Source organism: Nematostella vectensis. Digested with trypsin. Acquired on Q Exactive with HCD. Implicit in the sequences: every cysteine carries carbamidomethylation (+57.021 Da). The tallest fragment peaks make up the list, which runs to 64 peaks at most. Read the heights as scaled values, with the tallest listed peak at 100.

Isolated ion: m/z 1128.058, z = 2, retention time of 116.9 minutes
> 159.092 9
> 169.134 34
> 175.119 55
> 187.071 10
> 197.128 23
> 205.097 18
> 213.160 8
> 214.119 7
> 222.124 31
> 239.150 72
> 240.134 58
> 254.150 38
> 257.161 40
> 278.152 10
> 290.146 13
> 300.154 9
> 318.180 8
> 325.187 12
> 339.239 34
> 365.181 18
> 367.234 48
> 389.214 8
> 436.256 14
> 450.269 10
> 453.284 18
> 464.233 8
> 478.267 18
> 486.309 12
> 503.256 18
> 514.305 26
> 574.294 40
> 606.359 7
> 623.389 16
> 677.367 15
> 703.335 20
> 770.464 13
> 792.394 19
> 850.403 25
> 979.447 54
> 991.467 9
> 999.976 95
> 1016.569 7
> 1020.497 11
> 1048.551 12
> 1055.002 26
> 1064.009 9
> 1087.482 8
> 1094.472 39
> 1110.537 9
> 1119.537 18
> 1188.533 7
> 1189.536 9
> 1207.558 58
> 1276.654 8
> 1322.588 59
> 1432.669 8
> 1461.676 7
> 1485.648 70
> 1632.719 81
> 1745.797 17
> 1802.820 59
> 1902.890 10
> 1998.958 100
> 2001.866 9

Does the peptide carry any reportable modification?
No.

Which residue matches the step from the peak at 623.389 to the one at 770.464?
A difference of 147.075 is observed; it matches phenylalanine (F), residue mass 147.068.

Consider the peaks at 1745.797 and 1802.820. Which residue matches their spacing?
The observed gap, 57.023, agrees with the residue mass of glycine (G), 57.021.

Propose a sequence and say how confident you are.
KQPVGLFYDLDEFEANVDR
Probability: 0.99

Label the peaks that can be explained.
internal-PV-CO at 169.13 | y1 at 175.12 | internal-PV at 197.13 | internal-NV at 214.12 | b2-H2O at 239.15 | b2-NH3 at 240.13 | internal-PVG at 254.15 | b2 at 257.16 | y2 at 290.15 | internal-GLF at 318.18 | internal-QPV at 325.19 | internal-PVGL at 367.23 | y3 at 389.21 | b4-NH3 at 436.26 | b4 at 453.28 | y4 at 503.26 | internal-PVGLF at 514.31 | y5 at 574.29 | b6-NH3 at 606.36 | b6 at 623.39 | internal-PVGLFY at 677.37 | y6 at 703.34 | b7 at 770.46 | y7 at 850.40 | y8 at 979.45 | y17-NH3++ at 991.47 | y17++ at 999.98 | b9 at 1048.55 | y18-H2O++ at 1055.00 | y18++ at 1064.01 | y9 at 1094.47 | precursor-NH3++ at 1119.54 | y10-H2O at 1189.54 | y10 at 1207.56 | b11 at 1276.65 | y11 at 1322.59 | y12 at 1485.65 | y13 at 1632.72 | y14 at 1745.80 | y15 at 1802.82 | y17 at 1998.96